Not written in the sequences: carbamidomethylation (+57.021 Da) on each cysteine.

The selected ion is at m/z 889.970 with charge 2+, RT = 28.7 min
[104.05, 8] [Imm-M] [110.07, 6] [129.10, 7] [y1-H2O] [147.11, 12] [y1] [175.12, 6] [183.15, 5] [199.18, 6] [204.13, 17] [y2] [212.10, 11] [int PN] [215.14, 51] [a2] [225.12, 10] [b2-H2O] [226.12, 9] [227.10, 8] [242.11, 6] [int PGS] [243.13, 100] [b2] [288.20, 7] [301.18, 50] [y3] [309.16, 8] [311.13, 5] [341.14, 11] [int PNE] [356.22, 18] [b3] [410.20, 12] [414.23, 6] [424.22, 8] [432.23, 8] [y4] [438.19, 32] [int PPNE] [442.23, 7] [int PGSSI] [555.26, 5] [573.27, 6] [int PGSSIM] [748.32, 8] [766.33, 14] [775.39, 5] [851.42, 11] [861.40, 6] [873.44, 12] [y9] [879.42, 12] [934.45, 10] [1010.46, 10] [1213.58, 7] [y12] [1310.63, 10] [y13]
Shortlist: {"ELILPPNEPGSSIMPGK": "99%"}
Modified residues: none
Elemental formula: C79H131N19O25S
Calculated monoisotopic mass: 1777.9284 Da
Backbone bonds with an ion: 9 of 16
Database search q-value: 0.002
Neutral mass: 1777.925 Da
Termini: one end was not made by the enzyme

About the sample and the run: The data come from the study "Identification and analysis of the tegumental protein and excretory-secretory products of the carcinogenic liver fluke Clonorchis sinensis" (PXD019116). Species in the dataset: Rattus norvegicus and Clonorchis sinensis. Sample conditions: time: adult stage. Digest: trypsin. Instrument = LTQ Orbitrap Elite.